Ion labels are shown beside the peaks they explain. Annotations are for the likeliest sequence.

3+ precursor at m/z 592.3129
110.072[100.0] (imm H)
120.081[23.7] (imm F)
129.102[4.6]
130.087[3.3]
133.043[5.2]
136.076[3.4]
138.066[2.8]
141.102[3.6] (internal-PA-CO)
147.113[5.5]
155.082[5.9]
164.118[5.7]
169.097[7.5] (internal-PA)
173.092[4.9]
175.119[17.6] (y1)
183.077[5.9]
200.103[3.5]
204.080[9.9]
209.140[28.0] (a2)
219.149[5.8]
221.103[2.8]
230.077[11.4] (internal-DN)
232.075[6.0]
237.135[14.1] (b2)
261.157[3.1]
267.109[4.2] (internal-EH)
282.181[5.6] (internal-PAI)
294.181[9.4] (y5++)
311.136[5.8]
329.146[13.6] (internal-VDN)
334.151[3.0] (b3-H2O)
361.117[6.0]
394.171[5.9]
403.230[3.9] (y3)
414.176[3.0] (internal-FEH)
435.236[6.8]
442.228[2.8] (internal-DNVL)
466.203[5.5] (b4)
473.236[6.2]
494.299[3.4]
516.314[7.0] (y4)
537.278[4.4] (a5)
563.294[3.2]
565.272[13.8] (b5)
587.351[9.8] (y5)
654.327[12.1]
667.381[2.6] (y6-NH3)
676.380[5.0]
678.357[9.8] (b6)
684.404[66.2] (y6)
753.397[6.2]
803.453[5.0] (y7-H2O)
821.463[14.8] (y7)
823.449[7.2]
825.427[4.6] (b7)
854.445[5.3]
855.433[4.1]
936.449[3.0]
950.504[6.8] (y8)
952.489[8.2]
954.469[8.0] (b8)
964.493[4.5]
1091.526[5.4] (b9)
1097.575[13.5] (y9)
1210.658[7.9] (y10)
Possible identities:
* HVDNVLFEHPAIVER (high, 99%)
PTMs: none | Molecular formula: C80H123N23O23 | Monoisotopic mass: 1773.9162 Da | Precursor error: +0.4 ppm | Neutral mass: 1773.917 Da

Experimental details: Organisms in this study: Spodoptera frugiperda and Trichoplusia ni. Sample conditions: strain: Sf21; material: cells; extract: tryptic peptides, high pH reversed-phase prefractionated; method: MaxQuant Andromeda peak list, HCD FTMS. Cleavage enzyme: trypsin. Charge deconvolution was applied to those fragments whose charge was readable.